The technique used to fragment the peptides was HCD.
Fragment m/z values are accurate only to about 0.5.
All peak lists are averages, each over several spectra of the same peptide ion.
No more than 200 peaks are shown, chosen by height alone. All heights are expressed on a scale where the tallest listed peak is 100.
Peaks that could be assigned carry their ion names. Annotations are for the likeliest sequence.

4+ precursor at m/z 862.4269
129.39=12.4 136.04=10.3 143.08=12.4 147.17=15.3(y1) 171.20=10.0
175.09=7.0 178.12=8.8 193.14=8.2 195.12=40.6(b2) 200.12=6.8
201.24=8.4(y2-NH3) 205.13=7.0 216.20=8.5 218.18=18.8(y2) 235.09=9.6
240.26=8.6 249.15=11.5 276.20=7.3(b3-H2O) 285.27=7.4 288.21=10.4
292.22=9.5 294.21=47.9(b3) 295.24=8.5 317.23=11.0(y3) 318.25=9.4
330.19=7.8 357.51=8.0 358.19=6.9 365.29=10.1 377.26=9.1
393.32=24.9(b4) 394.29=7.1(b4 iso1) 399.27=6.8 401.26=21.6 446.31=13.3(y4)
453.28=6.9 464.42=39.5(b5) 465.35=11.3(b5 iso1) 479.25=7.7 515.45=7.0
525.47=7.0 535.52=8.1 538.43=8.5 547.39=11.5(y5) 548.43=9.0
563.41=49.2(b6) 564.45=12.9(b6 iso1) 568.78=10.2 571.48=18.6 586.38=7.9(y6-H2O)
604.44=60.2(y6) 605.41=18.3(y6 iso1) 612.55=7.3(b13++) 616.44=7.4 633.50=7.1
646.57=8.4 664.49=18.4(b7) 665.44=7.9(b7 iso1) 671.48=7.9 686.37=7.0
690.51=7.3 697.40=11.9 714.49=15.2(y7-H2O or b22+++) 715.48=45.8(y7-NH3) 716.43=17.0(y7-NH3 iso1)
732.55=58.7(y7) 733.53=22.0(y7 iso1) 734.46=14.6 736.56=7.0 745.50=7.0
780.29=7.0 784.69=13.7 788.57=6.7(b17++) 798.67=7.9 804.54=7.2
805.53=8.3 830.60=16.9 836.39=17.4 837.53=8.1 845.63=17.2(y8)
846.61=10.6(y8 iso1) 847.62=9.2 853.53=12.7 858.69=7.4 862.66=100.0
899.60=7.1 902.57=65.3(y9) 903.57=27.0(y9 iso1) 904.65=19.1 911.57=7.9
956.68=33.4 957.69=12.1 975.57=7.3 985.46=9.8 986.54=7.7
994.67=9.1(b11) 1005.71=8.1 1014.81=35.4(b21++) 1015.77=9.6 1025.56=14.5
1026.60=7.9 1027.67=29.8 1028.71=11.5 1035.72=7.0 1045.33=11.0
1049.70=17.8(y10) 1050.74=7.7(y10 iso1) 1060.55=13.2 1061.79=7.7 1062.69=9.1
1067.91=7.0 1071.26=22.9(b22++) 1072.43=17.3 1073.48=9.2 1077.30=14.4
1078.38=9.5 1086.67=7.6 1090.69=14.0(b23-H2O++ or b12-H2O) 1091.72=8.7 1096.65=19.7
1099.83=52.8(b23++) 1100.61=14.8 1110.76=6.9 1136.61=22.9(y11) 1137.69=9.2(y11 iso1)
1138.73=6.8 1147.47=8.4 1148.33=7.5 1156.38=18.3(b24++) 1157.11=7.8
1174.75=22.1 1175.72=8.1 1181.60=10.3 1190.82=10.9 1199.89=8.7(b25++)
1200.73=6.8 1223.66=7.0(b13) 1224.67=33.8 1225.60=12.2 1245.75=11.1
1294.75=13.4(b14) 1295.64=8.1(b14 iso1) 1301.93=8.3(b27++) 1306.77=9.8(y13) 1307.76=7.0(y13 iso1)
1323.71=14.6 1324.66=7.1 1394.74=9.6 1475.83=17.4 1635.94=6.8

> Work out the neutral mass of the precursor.
3445.678 Da, i.e. (m/z − 1.00728) × 4.

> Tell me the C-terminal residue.
Lysine (K).

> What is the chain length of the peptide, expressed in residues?
35 amino acid residues.

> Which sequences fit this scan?
GHVVAVTGDGTNDAPALHEADIGLSM(+15.99)GIQGTEVAK
Probability correct: 99%
Not ruled out: -

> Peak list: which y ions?
y1, y2, y3, y4, y5, y6, y7, y8, y9, y10, y11 and y13.

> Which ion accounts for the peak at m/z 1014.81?
The peak at m/z 1014.81 is b21++: the first 21 residues (GHVVAVTGDGTNDAPALHEAD), charge 2+.

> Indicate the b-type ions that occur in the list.
b2, b3, b4, b5, b6, b7, b11, b13, b14, b17, b21, b22, b23, b24, b25 and b27.